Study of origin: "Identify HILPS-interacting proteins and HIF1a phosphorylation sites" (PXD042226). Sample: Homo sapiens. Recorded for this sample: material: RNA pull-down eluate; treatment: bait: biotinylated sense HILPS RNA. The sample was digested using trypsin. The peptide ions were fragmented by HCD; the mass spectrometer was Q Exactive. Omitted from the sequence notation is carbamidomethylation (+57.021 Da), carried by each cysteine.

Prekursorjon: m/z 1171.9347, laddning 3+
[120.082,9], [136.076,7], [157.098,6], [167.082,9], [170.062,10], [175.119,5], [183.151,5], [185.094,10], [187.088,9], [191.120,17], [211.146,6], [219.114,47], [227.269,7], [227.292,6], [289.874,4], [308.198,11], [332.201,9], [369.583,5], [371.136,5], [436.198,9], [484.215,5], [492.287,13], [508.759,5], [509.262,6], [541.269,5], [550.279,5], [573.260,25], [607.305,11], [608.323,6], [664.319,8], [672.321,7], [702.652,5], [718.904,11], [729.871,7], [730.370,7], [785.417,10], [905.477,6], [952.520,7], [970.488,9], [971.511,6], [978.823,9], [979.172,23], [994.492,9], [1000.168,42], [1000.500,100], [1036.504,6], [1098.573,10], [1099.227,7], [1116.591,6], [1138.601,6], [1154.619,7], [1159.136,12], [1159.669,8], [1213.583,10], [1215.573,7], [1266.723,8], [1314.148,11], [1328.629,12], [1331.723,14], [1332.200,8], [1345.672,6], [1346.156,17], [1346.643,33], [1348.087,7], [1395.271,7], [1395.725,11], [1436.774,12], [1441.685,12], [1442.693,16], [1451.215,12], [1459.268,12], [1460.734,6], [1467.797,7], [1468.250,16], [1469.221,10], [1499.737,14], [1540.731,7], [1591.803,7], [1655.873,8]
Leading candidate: AFLPSPPLPSDMLTYTELVLDDQGQLVHM(+15.99)NR - high
Modified residues: oxidation on M29
Elemental formula: C156H245N39O49S2
Monoisotopic mass: 3512.7320 Da
Matched intensity: 34%
Bond coverage: 14 of 30
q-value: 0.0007
Measured neutral mass: 3512.782 Da
Peak assignments: 219.114 (b2), 573.260 (y4), 1346.156 (y23++), 191.120 (a2), 1442.693 (y25-NH3++), 1499.737 (y26++), 492.287 (int(PSPPL)), 1451.215 (y25++), 1441.685 (y12), 1314.148 (y23-CH4SO++), 308.198 (int(PPL)), 1213.583 (y10), 785.417 (y6), 332.201 (b3), 970.488 (y8), 436.198 (y3), 120.082 (imm. F), 672.321 (y5), 136.076 (imm. Y), 1540.731 (y13), 1099.227 (y29+++), 1591.803 (y28++), 509.262 (y4-CH4SO), 175.119 (y1), 541.269 (y9-NH3++)